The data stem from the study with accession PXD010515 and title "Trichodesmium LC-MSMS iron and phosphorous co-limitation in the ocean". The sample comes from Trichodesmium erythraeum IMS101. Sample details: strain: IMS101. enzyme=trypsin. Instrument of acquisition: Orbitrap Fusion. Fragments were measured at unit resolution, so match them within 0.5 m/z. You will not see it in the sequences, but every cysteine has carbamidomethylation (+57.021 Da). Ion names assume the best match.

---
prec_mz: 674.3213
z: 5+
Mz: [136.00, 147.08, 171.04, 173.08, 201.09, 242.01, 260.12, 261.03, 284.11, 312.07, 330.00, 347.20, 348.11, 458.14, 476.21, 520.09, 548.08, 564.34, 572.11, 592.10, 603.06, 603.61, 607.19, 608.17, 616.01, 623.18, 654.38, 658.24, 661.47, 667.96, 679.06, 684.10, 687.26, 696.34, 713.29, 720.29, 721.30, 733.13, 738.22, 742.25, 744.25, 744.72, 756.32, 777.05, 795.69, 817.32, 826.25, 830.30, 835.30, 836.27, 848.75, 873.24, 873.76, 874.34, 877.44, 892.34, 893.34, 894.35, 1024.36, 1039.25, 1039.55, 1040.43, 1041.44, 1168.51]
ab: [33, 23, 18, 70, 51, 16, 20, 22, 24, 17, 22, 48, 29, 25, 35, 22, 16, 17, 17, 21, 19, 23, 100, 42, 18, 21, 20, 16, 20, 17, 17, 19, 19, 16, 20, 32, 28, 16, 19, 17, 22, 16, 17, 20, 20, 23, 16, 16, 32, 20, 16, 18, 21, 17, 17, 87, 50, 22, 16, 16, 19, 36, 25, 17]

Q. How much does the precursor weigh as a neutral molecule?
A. Computed: 3366.570 Da. Method: (m/z − 1.00728) × 5.

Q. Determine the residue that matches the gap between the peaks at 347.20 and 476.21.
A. Gap 129.01: glutamate (E), residue mass 129.04.

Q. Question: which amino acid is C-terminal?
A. The residue is lysine (K).

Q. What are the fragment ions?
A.
y1 +K 147.08
y2 +I 260.12
y3 +S 347.20
y4 +E 476.21
y5 +M 607.19
y6 +I 720.29
y7 +D 835.30
y8 +G 892.34
y9 +F 1039.55
b2 +LS 201.09
b7 713.29
b10 +PET 1040.43
b21(3+) 826.25
y7-H2O 817.32
b3-H2O 284.11
b7-NH3 696.34
a2 173.08
b11 or y10 1168.51
immonium Y 136.00
y5 M+1 608.17
y7 M+1 836.27
y8 M+1 893.34
b10 M+1 1041.44

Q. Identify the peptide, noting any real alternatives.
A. LSTAIARPETQVHTHM(+15.99)CYSEFGDIMESIK
How sure: 0.98

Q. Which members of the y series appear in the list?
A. y1, y2, y3, y4, y5, y6, y7, y8 and y9.

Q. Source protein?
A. 5-methyltetrahydropteroyltriglutamate--homocysteine methyltransferase (metE, Q117R7), residues 618 to 646.

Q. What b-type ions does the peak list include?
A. b2, b7, b10 and b21.